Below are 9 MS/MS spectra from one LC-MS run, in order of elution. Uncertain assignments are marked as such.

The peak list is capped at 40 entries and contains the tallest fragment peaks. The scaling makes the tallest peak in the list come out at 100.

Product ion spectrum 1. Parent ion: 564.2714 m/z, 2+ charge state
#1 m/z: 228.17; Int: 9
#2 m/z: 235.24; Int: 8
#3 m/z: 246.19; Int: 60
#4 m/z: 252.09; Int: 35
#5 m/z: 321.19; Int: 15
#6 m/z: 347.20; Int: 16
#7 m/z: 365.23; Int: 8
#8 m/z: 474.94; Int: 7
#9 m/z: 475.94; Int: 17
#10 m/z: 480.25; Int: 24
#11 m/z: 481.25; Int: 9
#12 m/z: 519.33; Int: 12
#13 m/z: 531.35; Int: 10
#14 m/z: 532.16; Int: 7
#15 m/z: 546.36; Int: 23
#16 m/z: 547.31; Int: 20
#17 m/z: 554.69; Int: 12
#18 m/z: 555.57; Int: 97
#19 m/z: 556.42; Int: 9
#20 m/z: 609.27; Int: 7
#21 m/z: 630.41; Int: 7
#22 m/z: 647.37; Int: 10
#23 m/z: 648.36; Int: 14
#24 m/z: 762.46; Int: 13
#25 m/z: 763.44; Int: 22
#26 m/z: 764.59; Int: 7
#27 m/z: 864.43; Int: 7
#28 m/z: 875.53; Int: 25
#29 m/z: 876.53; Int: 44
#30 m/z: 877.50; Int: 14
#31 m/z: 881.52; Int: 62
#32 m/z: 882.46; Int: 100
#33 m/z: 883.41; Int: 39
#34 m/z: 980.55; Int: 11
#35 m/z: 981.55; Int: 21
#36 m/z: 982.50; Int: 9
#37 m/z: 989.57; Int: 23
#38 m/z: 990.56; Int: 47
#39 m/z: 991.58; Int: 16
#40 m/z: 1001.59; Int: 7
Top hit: HNLDQ[+0.9840]SADVK
Certainty: high
Could also be: n/a
Peak identities:
- 882.46: b8
- 555.57: prec-H2O++
- 246.19: y2
- 990.56: y9
- 876.53: y8
- 883.41: b8 isotope
- 252.09: b2
- 480.25: b4
- 763.44: y7
- 981.55: b9
- 991.58: y9 isotope
- 347.20: b3-H2O
- 648.36: y6
- 877.50: y8 isotope
- 519.33: y5
- 982.50: b9 isotope
- 228.17: y2-H2O
- 481.25: b4 isotope
- 235.24: b2-NH3
- 365.23: b3
- 609.27: b5
- 864.43: b8-H2O
- 630.41: y6-H2O
- 764.59: y7 isotope

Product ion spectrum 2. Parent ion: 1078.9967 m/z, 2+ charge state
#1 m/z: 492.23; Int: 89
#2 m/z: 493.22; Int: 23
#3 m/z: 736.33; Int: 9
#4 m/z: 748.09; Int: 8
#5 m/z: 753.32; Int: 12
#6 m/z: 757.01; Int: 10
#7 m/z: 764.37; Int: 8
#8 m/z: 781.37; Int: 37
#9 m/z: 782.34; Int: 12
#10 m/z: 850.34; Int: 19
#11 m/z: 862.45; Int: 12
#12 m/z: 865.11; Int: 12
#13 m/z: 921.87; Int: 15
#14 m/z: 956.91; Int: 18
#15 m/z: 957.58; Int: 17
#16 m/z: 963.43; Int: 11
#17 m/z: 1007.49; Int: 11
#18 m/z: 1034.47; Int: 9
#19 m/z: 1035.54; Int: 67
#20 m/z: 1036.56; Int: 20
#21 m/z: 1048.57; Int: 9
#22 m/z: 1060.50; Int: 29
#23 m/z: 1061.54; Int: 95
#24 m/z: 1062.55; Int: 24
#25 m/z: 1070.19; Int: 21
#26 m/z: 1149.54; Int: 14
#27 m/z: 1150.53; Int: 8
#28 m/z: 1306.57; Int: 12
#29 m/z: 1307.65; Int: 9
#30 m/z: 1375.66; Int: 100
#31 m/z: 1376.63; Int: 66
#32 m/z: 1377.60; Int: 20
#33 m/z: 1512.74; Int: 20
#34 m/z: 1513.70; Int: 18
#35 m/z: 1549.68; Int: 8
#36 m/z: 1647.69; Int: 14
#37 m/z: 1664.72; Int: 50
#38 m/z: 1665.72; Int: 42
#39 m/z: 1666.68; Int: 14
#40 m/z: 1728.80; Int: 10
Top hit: NEALSEHPEWLNEDPYGR via the M+1 peak
Certainty: high
Could also be: n/a
Peak identities:
- 1375.66: y11
- 492.23: y4
- 1376.63: y11 isotope
- 1664.72: b14
- 1665.72: b14 isotope
- 781.37: b7
- 493.22: y4 isotope
- 1512.74: y12
- 850.34: y7
- 1513.70: y12 isotope
- 956.91: y16++
- 1149.54: y9
- 1647.69: b14-NH3
- 1306.57: b11
- 865.11: y14++
- 753.32: a7
- 782.34: b7 isotope
- 1007.49: b9
- 963.43: y8
- 757.01: y12++
- 1728.80: y14
- 736.33: y6
- 1307.65: b11 isotope
- 1549.68: b13
- 764.37: b7-NH3
- 748.09: y12-H2O++
- 1150.53: y9 isotope

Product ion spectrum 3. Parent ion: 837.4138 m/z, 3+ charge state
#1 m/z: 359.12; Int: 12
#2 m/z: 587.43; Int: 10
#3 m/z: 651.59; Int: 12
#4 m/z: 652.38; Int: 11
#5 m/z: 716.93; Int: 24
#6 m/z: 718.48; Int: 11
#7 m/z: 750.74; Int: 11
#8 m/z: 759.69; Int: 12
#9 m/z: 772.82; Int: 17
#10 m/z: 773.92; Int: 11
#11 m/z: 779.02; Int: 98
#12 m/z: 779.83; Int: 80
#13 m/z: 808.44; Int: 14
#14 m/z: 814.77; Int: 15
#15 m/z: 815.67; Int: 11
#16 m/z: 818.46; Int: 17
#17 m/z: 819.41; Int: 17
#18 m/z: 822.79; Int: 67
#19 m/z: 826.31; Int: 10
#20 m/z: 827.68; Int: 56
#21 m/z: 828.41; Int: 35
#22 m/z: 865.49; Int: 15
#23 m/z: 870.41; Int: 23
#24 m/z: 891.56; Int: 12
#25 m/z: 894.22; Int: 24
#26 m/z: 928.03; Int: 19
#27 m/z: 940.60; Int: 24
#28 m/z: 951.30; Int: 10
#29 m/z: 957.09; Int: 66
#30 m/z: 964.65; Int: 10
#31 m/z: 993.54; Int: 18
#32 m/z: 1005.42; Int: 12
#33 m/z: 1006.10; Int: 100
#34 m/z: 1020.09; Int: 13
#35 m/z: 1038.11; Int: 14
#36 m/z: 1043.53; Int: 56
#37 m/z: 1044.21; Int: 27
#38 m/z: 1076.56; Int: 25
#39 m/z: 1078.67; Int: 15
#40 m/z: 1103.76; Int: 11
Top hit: [+43.0058]-HRNETVLANPDQVQFMDISPR
Certainty: very low
Could also be: n/a
Peak identities:
- 957.09: y17-H2O++
- 1076.56: b18++
- 716.93: y12++
- 993.54: y8
- 865.49: y7
- 1078.67: b9
- 1020.09: b17++
- 359.12: y3
- 759.69: b13++
- 718.48: y6
- 587.43: y5
- 964.65: b8

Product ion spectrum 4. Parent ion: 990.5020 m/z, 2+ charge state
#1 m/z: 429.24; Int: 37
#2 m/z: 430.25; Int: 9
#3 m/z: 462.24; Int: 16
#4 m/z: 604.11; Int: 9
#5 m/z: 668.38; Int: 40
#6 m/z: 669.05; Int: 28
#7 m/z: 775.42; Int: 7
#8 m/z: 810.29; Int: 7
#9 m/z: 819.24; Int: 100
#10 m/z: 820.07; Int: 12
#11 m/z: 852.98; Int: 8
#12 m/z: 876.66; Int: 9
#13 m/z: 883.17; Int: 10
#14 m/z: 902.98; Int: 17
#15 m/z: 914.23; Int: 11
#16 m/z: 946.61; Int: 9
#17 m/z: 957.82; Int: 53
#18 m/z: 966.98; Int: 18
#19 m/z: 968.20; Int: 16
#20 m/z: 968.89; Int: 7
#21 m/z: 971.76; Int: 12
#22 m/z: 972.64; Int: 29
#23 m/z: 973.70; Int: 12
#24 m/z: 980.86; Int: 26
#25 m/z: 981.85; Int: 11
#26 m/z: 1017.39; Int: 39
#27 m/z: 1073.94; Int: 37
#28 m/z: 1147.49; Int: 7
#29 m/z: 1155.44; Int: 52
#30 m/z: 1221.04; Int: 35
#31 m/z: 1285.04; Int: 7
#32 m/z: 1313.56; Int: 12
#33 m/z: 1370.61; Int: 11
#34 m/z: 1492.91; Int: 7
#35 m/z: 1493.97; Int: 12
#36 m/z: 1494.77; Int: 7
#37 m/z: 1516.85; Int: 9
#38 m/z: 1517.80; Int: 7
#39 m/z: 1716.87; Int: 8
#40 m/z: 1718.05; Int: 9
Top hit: LLDSVDEQFRALEAESR via the M+2 peak
Certainty: high
Could also be: n/a
Peak identities:
- 819.24: y14++
- 668.38: y11++
- 429.24: b4
- 462.24: y4
- 1370.61: b12-NH3
- 1718.05: b15 isotope
- 876.66: y15++
- 604.11: y10++
- 430.25: b4 isotope
- 1516.85: b13
- 1716.87: b15
- 775.42: y7
- 1517.80: b13 isotope

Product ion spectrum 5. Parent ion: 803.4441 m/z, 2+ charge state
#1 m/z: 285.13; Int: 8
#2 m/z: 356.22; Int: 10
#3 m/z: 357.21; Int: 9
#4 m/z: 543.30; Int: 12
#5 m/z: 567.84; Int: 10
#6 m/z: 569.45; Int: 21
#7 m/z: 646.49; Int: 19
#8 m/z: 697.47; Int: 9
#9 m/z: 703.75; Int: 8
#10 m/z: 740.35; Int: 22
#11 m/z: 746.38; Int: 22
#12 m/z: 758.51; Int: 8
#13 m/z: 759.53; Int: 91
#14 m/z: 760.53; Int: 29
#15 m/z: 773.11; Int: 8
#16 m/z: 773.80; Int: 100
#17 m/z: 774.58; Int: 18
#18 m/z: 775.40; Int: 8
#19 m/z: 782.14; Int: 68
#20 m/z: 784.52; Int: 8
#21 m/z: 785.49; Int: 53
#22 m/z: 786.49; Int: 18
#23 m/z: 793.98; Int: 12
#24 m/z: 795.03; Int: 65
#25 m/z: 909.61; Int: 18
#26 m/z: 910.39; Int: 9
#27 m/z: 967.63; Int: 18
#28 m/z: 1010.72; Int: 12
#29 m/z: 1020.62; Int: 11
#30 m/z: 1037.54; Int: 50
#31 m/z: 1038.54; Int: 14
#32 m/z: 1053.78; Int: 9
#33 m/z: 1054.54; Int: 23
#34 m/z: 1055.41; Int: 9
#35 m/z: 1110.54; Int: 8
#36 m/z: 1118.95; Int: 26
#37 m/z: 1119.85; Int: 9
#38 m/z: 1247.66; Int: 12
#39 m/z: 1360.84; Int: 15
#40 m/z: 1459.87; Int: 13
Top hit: no reliable match

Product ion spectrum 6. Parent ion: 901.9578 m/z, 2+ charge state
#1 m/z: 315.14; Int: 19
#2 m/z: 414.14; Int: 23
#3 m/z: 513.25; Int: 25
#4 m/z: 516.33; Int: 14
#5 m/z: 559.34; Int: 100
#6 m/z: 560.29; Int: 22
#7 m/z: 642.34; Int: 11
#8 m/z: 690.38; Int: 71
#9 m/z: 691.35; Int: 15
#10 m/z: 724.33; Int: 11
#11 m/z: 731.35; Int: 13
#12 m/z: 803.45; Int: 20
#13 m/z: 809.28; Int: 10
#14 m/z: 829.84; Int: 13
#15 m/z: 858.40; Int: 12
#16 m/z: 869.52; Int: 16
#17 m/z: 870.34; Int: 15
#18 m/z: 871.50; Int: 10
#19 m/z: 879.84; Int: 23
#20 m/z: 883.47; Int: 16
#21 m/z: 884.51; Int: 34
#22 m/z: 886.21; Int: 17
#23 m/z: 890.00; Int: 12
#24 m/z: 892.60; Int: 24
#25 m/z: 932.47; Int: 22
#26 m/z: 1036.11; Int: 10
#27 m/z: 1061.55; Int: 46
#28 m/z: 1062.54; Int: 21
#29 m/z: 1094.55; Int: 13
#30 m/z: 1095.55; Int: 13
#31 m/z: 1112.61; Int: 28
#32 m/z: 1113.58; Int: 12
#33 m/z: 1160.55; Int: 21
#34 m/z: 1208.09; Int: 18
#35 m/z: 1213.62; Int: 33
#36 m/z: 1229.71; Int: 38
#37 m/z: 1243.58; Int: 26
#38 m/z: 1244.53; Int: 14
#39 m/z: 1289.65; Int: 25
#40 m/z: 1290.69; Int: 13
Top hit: ENGLVEVEEIMPISSR via the M+1 peak
Certainty: high
Could also be: n/a
Peak identities:
- 559.34: y5
- 690.38: y6
- 1061.55: y9
- 1112.61: b10
- 1243.58: b11
- 513.25: b5
- 1289.65: y11
- 892.60: prec-H2O++
- 414.14: b4
- 560.29: y5 isotope
- 932.47: y8
- 1160.55: y10
- 1062.54: y9 isotope
- 803.45: y7
- 691.35: y6 isotope
- 1244.53: b11 isotope
- 1095.55: b10-NH3
- 1094.55: b10-H2O
- 1290.69: y11 isotope
- 1113.58: b10 isotope
- 642.34: b6
- 724.33: b7-NH3

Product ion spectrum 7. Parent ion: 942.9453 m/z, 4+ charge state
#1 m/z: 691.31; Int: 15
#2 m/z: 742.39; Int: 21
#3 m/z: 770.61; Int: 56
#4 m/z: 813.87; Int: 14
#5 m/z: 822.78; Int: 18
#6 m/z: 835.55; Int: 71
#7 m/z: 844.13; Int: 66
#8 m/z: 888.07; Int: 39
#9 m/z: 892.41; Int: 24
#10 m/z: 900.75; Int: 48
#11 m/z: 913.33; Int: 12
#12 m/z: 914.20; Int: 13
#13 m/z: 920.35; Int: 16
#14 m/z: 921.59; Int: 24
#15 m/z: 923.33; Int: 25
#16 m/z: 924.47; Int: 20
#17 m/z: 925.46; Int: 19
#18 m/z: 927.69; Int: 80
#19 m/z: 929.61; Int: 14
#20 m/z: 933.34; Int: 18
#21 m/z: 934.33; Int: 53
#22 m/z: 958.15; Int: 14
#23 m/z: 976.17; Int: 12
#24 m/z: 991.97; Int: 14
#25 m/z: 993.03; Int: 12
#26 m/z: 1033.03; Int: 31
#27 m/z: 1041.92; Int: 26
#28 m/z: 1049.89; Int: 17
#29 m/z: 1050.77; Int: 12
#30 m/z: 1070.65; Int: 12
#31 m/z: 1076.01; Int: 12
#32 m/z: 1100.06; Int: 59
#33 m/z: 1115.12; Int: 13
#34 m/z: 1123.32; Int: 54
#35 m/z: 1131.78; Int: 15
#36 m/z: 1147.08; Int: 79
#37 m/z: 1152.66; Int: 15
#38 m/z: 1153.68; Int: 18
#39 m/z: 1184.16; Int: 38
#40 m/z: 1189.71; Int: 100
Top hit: TTQAAAEAHPDDLANYDAILFGTPTRFGN[+0.9840]MSGQMR
Certainty: low
Could also be: TTQAAAEAHPDDLANYDAILFGTPTRFGNMSGQ[+0.9840]MR - very low; TTQAAAEAHPDDLAN[+0.9840]YDAILFGTPTRFGNMSGQMR - very low; TTQ[+0.9840]AAAEAHPDDLANYDAILFGTPTRFGNMSGQMR - very low
The doubt is over which residue is modified.
Peak identities for the first candidate:
- 1147.08: y32+++
- 835.55: b16++
- 1123.32: y31+++ or y20-H2O++
- 742.39: y13++
- 691.31: y6-H2O
- 1115.12: b21++
- 976.17: b19-H2O++
- 1076.01: y29+++

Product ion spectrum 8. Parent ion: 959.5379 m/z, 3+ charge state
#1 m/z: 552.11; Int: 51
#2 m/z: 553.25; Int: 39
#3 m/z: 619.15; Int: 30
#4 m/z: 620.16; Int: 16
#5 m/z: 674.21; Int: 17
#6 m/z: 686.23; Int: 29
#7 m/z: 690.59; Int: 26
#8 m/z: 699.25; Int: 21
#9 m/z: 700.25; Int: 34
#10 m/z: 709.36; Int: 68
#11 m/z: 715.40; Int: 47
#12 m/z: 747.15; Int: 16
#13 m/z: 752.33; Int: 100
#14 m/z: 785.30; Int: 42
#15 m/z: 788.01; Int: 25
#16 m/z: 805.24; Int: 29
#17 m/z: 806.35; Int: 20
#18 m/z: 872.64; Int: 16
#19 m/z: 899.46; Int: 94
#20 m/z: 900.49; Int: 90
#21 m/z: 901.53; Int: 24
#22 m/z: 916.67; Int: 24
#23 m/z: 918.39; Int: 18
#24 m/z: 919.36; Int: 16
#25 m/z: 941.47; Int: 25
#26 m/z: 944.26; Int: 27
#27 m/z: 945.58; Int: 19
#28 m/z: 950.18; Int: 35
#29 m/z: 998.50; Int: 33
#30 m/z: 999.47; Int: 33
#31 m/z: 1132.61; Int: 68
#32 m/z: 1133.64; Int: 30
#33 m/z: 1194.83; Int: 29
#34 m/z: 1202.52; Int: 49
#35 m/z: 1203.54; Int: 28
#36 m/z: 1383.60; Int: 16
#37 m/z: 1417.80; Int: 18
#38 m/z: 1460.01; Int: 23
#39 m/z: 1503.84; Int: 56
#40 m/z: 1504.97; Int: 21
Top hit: IVLFVDEVTGSGEGLRIVRSM[+15.9949]IQLAR via the M+2 peak
Certainty: very low
Could also be: n/a
Peak identities:
- 1202.52: y10
- 998.50: b9-H2O
- 1194.83: b22++
- 1203.54: y10 isotope
- 674.21: b13++

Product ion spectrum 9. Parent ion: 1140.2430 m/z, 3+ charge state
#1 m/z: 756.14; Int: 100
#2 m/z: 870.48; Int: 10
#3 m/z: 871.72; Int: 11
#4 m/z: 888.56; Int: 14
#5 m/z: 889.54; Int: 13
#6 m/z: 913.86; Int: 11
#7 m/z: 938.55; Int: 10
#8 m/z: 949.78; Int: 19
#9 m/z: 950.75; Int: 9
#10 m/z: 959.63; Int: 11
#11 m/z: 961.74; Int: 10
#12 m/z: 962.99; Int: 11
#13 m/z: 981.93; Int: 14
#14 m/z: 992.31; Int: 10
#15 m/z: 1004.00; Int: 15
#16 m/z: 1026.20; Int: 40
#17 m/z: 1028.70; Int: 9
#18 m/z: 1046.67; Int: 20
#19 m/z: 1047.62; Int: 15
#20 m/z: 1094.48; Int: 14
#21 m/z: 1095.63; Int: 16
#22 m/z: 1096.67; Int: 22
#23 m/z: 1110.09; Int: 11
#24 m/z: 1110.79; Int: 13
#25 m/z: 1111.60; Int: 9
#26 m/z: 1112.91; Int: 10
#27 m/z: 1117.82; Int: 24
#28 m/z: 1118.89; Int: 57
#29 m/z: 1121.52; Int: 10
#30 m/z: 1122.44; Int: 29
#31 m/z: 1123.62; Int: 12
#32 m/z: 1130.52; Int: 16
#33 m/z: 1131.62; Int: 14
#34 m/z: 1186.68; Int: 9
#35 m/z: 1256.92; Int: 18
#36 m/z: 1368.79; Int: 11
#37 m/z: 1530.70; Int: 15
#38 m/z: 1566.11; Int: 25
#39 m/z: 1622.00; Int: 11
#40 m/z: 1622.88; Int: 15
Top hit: VIGVGGGGGNAVNNMASAGLEGVEFISANTDAQALR via the M+2 peak
Certainty: low
Could also be: n/a
Peak identities:
- 1046.67: y10
- 1047.62: y10 isotope
- 981.93: y19++
- 888.56: y8
- 1368.79: b16
- 913.86: b21++
- 1622.00: b35++
- 959.63: y9
- 870.48: y8-H2O
- 938.55: b12
- 1028.70: y10-H2O

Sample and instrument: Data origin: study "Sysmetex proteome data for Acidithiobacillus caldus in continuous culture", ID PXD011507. The sample was taken from Acidithiobacillus caldus. Protease for the digest: trypsin. For these measurements the instrument was LTQ Orbitrap Elite and fragmentation was done by CID. Fragment tolerance: 0.5 m/z.